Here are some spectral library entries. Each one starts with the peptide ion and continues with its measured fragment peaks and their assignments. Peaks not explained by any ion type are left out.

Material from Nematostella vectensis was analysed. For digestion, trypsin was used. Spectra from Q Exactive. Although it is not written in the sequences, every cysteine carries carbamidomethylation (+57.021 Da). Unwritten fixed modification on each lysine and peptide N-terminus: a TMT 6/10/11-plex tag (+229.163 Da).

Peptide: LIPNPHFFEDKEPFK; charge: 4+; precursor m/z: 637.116
110.071 = 408 (imm H) | 120.080 = 96 (imm F) | 207.123 = 296 (internal-PH-CO) | 212.102 = 195 (internal-PN) | 230.169 = 363 (whole tag)
235.118 = 242 (internal-PH) | 257.138 = 50 (internal-HF-CO) | 285.133 = 28 (internal-HF) | 315.257 = 48 (a1) | 343.253 = 276 (b1)
376.273 = 160 (y1) | 428.342 = 29 (a2) | 456.336 = 733 (b2) | 523.340 = 47 (y2) | 553.388 = 146 (b3)
620.394 = 333 (y3) | 639.435 = 97 (a4) | 667.430 = 999 (b4) | 731.424 = 28 (y4-H2O) | 764.481 = 29 (b5)
873.547 = 281 (a6) | 884.516 = 130 (b6-NH3) | 901.541 = 178 (b6) | 1020.614 = 30 (a7) | 1048.608 = 52 (b7)
1106.691 = 387 (y5) | 1221.718 = 69 (y6) | 1350.757 = 136 (y7) | 1497.828 = 444 (y8) | 1626.880 = 26 (y9-H2O)
1644.895 = 607 (y9) | 1781.952 = 171 (y10) | 1879.003 = 94 (y11)
Posterior probability: 99%

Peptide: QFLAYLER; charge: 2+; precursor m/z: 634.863
101.071 = 41 (imm Q) | 102.055 = 61 (imm E) | 112.087 = 96 (imm R-NH3) | 120.080 = 234 (imm F) | 136.075 = 310 (imm Y)
158.092 = 176 (y1-NH3) | 175.118 = 999 (y1) | 230.169 = 721 (whole tag) | 287.134 = 60 (y2-NH3) | 330.232 = 131 (a1)
358.227 = 185 (b1) | 400.217 = 49 (y3-NH3) | 505.295 = 166 (b2) | 580.310 = 47 (y4) | 618.379 = 220 (b3)
626.348 = 43 (precursor-NH3^2) | 651.342 = 61 (y5) | 689.415 = 419 (b4) | 764.426 = 74 (y6) | 824.481 = 55 (a5)
852.477 = 267 (b5) | 911.494 = 180 (y7) | 965.561 = 76 (b6)
Posterior probability: 99%